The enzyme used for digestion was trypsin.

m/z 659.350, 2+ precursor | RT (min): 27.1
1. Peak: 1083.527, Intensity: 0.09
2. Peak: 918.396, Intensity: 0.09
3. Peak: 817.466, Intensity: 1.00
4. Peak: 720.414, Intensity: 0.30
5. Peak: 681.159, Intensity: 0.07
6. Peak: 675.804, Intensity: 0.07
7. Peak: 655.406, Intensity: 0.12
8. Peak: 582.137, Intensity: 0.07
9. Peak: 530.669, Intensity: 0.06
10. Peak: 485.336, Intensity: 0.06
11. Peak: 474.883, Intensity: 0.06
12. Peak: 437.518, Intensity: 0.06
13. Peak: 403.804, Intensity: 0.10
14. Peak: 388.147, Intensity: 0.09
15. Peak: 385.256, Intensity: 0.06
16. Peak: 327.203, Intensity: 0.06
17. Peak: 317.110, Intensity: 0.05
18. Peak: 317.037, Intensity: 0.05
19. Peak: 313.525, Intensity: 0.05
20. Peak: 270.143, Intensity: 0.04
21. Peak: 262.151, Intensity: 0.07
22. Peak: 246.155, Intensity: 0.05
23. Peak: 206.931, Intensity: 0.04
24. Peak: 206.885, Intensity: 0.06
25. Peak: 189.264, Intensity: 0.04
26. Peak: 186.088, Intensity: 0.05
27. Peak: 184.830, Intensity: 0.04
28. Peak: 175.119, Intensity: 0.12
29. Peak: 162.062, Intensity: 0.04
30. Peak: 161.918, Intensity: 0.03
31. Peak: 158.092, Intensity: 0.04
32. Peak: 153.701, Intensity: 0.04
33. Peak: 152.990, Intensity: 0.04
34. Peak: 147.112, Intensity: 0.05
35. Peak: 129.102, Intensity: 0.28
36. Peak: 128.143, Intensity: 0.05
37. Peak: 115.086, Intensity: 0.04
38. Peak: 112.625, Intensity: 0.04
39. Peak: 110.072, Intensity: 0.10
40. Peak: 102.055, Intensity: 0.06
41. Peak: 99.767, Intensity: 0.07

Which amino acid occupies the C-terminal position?
Arginine (R).

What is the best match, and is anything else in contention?
- ANSDLPPTHPIR [high]

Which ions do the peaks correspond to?
- y7, 817.466
- y6, 720.414
- y1, 175.119
- immonium H, 110.072
- b4, 388.147
- y3, 385.256
- int. NSD, 317.110
- b2, 186.088
- a2, 158.092